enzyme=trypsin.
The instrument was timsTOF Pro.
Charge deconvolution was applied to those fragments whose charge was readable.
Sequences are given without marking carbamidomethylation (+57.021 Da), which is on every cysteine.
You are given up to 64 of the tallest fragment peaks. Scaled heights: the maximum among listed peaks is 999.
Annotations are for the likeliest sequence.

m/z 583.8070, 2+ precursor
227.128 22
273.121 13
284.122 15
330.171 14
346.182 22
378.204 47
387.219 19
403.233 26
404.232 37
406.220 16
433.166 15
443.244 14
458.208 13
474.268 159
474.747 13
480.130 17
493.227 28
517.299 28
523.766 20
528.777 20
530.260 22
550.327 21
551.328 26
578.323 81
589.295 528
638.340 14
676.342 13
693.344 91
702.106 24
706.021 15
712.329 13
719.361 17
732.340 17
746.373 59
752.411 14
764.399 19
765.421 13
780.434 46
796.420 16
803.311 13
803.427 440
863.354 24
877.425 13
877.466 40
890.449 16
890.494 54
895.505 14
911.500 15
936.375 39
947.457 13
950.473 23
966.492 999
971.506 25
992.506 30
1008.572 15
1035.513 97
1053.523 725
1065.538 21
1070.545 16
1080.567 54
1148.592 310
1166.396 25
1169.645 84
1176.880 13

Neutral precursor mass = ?
(m/z − 1.00728) × 2 = 1165.599 Da.

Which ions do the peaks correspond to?
966.492: y7, 1053.523: y8, 589.295: y5, 803.427: y6, 474.268: y4, 1035.513: y8-H2O, 693.344: b5, 578.323: b4, 746.373: b6-H2O, 378.204: internal YK[hydroxyisobutyryl], 877.466: b7, 992.506: b8, 493.227: internal YK[hydroxyisobutyryl]D, 403.233: y3, 550.327: a4, 273.121: y2-NH3, 474.747: y7-H2O++

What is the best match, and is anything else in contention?
ISYK[hydroxyisobutyryl]DALDR, 90%

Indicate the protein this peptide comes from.
Plectin (Plec, Q9QXS1), residues 4588 to 4596.

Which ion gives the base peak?
mz=966.492; ion=y7; description=the last 7 residues (YKDALDR), charge 1+

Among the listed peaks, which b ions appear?
b4, b5, b7 and b8.

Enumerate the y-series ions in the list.
y3, y4, y5, y6, y7 and y8.